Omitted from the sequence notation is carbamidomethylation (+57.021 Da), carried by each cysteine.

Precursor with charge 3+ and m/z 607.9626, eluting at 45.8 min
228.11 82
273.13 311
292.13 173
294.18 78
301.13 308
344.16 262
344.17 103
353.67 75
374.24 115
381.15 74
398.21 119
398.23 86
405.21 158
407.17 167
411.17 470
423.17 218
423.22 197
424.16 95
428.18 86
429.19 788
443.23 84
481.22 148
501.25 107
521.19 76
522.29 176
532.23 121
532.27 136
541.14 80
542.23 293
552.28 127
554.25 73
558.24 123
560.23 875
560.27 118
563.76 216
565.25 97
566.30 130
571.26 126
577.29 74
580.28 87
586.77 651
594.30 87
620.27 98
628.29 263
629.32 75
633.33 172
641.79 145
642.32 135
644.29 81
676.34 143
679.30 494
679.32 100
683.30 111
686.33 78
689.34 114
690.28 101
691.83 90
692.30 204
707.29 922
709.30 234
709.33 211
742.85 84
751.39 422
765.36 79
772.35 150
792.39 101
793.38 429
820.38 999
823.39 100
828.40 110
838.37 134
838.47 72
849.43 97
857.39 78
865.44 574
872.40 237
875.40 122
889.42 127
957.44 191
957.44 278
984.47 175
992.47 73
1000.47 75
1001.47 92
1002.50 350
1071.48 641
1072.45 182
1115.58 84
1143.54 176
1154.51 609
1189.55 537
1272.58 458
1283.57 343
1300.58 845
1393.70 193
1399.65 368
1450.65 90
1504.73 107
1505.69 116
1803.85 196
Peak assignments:
mz,ion
294.18,y2
423.22,y3
522.29,y4
751.39,y6
865.44,y7
1002.50,y8
1115.58,y9
1393.70,y11
301.13,b2
429.19,b3
560.23,b4
707.29,b5
820.38,b6
957.44,b7
1071.48,b8
586.77,b9(2+)
1300.58,b10
1399.65,b11
838.37,b13(2+)
405.21,y3-H2O
984.47,y8-H2O
1504.73,y12-NH3
411.17,b3-H2O
690.28,b5-NH3
1154.51,b9-H2O
1283.57,b10-NH3
641.79,b10-H2O(2+)
691.83,b11-NH3(2+)
273.13,a2
532.23,a4
679.30,a5
792.39,a6
1272.58,a10
292.13,YQ internal
344.16,NTQ internal
398.21,FIH internal
407.17,QMF internal
423.17,YQM internal
481.22,HNTQ internal
Peptide call: HYQMFIHNTQVEFK 0.99
Modifications: none
Elemental formula: C84H120N22O22S
Theoretical neutral mass: 1820.8668 Da
Mass error: -0.5 ppm
Matched intensity: 63%
Bonds covered: 12 of 13
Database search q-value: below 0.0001
Residues the ladder does not order: H1-Y2

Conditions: Protease used: trypsin. For these measurements the instrument was timsTOF Pro.